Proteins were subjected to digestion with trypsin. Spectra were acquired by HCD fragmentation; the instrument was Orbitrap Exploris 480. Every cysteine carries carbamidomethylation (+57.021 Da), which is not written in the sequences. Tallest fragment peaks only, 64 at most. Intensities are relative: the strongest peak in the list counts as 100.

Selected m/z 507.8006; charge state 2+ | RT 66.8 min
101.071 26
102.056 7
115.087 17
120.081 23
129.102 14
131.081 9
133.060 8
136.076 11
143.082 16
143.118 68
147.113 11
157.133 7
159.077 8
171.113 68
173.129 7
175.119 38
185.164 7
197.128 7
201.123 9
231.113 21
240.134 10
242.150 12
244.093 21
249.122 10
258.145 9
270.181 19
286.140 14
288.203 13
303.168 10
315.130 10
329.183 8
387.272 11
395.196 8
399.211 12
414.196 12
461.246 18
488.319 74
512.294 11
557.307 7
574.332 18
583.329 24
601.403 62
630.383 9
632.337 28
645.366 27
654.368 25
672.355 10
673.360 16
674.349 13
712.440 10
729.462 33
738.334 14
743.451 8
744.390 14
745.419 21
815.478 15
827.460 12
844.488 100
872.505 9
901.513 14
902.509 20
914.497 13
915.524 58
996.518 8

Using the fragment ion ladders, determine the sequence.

The precursor is at m/z 507.8006, its charge is 2+, and its neutral mass is 1013.587 Da.

y ladder from the C-terminus, baseline water + proton = 19.018:
y1 175.119: +156.101 = R
y2 288.203: +113.084 = L/I
y3 387.272: +99.069 = V
y4 488.319: +101.047 = T
y5 601.403: +113.084 = L/I
y6 729.462: +128.059 = Q
y7 844.488: +115.026 = D
y8 915.524: +71.036 = A
What remains between the final y ion and the whole peptide (MH+)? 99.07 = V

b ions in order from the N-terminus, measured from a proton (1.007):
b2 171.113: +170.106 = a mass that would fit A + V, or G + L/I
b3 286.140: +115.027 = D
b4 414.196: +128.056 = Q

The spectrum is assigned to VADQITVLR, calculated mass 1013.587 Da. Telling L from I takes more than these masses.

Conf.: very high, 99%
Peak identities: Q immonium (101.071), a2 (143.118), b2 (171.113), internal-TV-CO (173.129), y1 (175.119), internal-TV (201.123), internal-QI (242.150), internal-DQ (244.093), a3 (258.145), b3 (286.140), y2 (288.203), internal-ADQ (315.130), y3 (387.272), b4 (414.196), y4 (488.319), y5 (601.403), y6-NH3 (712.440), y6 (729.462), y7-NH3 (827.460), y7 (844.488), y8 (915.524)
Probably co-isolated: ASQLQDNLAALSHR [z=3] - b2 (159.077), y3 (399.211), y4 (512.294), y5 (583.329), y6 (654.368), y9 (996.518)